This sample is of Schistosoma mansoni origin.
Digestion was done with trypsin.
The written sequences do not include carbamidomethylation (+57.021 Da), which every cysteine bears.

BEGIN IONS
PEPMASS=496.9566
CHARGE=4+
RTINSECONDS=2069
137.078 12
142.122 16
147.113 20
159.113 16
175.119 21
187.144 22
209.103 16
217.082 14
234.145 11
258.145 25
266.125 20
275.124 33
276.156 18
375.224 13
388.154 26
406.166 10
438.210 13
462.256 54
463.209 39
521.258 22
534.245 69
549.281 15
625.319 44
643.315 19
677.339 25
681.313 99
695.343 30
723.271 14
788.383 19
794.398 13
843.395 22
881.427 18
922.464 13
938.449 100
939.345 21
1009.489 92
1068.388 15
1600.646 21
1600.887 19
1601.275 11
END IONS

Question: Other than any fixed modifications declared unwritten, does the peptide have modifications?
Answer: No, nothing to report.

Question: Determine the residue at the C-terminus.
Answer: Residue: lysine (K).

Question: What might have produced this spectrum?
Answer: HHMMGETDEEYYSVEK
Est. probability: 99%

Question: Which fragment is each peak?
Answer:
y1: 147.113
y2: 276.156
y3: 375.224
y4: 462.256
y5: 625.319
y6: 788.383
b2: 275.124
b3: 406.166
b6: 723.271
b8: 939.345
b9: 1068.388
y2-H2O: 258.145
b3-H2O: 388.154

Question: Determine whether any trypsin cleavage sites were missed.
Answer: No missed sites.

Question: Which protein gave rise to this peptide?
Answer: Glutathione S-transferase class-mu 28 kDa isozyme (GST28, P09792), residues 82 to 97; the same sequence is also encoded elsewhere (other genes: 2).